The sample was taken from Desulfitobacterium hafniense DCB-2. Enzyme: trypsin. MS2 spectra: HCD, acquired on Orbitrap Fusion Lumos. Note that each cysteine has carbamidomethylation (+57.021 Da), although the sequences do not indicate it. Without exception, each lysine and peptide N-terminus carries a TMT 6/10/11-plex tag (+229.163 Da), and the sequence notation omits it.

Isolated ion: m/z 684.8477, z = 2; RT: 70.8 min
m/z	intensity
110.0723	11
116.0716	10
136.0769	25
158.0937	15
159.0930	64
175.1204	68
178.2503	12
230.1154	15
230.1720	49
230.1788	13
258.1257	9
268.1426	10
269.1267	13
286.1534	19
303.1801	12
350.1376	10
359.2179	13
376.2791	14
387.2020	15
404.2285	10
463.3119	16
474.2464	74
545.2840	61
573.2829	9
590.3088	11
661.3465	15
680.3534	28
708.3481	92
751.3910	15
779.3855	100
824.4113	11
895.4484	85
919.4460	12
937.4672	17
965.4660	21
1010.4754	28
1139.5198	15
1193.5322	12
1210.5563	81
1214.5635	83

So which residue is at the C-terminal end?
R (arginine).

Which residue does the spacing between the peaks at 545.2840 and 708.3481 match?
Peak-to-peak difference 163.0641; matches tyrosine (Y), residue mass 163.0633.

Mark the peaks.
136.0769: immonium Y
158.0937: y1-NH3
159.0930: immonium W
175.1204: y1
230.1154: int(TQ)
230.1720: intact tag
258.1257: int(AW)
286.1534: y2-NH3
303.1801: y2
350.1376: int(DAY)
359.2179: b1
387.2020: y3-NH3
404.2285: y3
474.2464: b2
545.2840: b3
573.2829: y4-NH3
590.3088: y4
661.3465: y5
680.3534: a4
708.3481: b4
751.3910: a5
779.3855: b5
824.4113: y6
895.4484: y7
937.4672: a6
965.4660: b6
1010.4754: y8

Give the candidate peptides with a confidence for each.
1) EDAYAWTQR - firm